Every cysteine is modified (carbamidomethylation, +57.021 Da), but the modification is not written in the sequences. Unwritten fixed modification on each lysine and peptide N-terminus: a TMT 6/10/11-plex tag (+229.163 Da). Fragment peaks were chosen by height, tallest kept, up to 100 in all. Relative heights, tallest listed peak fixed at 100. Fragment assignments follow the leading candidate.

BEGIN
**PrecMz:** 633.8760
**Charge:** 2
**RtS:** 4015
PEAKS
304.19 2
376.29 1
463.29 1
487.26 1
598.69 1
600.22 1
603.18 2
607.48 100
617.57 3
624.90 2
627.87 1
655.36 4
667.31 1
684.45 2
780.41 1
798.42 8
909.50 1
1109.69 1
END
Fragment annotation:
376.29  y1
487.26  b2
624.90  precursor-H2O^2
What it could be:
1. QEISFGK: 90%
Mods: only the fixed ones | Formula: C52[13C]8H97N11[15N]2O16 | Bonds covered: 2 of 6 | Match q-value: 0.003 | Precursor neutral mass: 1265.737 Da | Stretches of unproven order: Q1-E2, I3-G6

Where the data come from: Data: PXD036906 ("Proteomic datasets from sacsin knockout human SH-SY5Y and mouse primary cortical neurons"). The sample analysed here came from Mus musculus. Protein digestion was performed with trypsin. Precursor fragmentation: CID. The fragment scans are low resolution (about ±0.5 m/z).